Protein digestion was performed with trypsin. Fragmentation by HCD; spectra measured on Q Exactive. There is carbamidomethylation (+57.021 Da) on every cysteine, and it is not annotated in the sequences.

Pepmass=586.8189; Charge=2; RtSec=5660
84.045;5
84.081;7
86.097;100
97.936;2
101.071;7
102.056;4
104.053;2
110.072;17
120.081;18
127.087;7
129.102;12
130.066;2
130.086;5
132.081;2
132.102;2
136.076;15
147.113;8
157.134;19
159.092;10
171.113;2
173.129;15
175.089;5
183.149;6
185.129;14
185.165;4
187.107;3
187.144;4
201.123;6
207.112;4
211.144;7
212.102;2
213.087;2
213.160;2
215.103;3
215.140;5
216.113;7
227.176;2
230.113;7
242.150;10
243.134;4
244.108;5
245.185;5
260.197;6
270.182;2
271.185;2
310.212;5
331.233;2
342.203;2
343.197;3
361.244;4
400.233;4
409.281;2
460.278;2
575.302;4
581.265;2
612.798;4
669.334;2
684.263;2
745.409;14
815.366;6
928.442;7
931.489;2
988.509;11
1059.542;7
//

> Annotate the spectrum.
[(84.045, "immonium E-H2O"), (84.081, "immonium K-NH3"), (86.097, "immonium L/I"), (102.056, "immonium E"), (129.102, "y(1)-H2O"), (130.086, "y(1)-NH3"), (147.113, "y(1)"), (157.134, "a(2)"), (159.092, "immonium W"), (171.113, "GL internal"), (185.129, "b(2)"), (216.113, "GW-CO internal"), (242.150, "b(3)"), (244.108, "GW internal"), (260.197, "y(2)"), (331.233, "y(3)"), (460.278, "y(4)"), (575.302, "y(5)"), (745.409, "y(7)"), (931.489, "y(8)"), (988.509, "y(9)"), (1059.542, "y(10)")]

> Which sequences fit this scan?
IAGWGLDEALK
Reliability: 0.99

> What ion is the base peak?
That's immonium L/I at m/z 86.097, in other words the immonium ion of leucine or isoleucine.

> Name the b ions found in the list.
b2 and b3.